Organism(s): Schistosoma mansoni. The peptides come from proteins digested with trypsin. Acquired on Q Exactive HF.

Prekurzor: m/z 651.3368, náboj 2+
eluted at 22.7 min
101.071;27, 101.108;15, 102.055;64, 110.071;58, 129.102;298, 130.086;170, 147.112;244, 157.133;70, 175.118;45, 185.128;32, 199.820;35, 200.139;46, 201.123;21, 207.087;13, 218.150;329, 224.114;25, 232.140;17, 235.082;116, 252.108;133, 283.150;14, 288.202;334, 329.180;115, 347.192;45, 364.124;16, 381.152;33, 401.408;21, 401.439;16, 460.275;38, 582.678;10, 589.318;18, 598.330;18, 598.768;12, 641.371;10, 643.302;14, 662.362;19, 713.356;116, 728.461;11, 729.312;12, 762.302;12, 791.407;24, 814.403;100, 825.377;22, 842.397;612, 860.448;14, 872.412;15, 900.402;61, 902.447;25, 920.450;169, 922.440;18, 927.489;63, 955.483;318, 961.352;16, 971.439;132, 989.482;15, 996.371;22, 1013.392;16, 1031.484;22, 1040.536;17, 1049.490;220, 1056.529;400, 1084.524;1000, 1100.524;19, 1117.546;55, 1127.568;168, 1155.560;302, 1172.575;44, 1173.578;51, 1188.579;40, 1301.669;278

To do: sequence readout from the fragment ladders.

The uncharged mass of the precursor at m/z 651.3368 (2+) is 1300.659 Da.

The y series is read from the C-terminus and starts from water plus a proton (19.018):
y1 147.112: +128.094 = K
y2 218.150: +71.038 = A
y3 347.192: +129.042 = E
y4 460.275: +113.083 = L/I
y5 589.318: +129.043 = E
y7 860.448: +271.130 = maybe D + R; order not shown
y8 989.482: +129.034 = E
y9 1117.546: +128.064 = Q
y10 1188.579: +71.033 = A
MH+ - last y ion: 113.09 = L/I

b ladder as read from the N-terminus, with a proton (1.007) as the base:
b2 185.128: +184.121 = maybe A + L/I; order not shown
b? 598.330: +413.202 = an unread stretch
b? 713.356: +115.026 = D
b? 842.397: +129.041 = E
b? 955.483: +113.086 = L/I
b? 1084.524: +129.041 = E
b? 1155.560: +71.036 = A
Beyond the last b ion, up to the whole peptide (MH+, less water): 128.10 = K

Given the precursor mass, the b ion at 598.330 and the y ion at 860.448 break bonds that are 156.10 apart: R

The assignment is LAQERDEIEAK, and calculation gives its mass as 1300.662 Da. Note that the steps do not separate L from I.

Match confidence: 99%
Marked peaks:
b9: 1084.52
b7: 842.40
a9: 1056.53
y2: 218.15
b8: 955.48
b10: 1155.56
y1-18: 129.10
precursor: 1301.67
y1: 147.11
y1-17: 130.09
a10: 1127.57
b6: 713.36
y3-18: 329.18
a7: 814.40
a2: 157.13
imm E: 102.06
a8: 927.49
y9: 1117.55
y2-18: 200.14
y3: 347.19
y10: 1188.58
y4: 460.28
b2: 185.13
imm Q: 101.07
b7-17: 825.38
y2-17: 201.12
y9-17: 1100.52
y5: 589.32
b5: 598.33
y8: 989.48
imm K: 101.11
y7: 860.45
Apparently also in the isolation window: NHEEEMKDLR/2 at m/z 650.80, with y1 175.12, b2 252.11, y2 288.20, b3 381.15, y5 662.36, y6 791.41, y7 920.45, b8 1013.39, y8 1049.49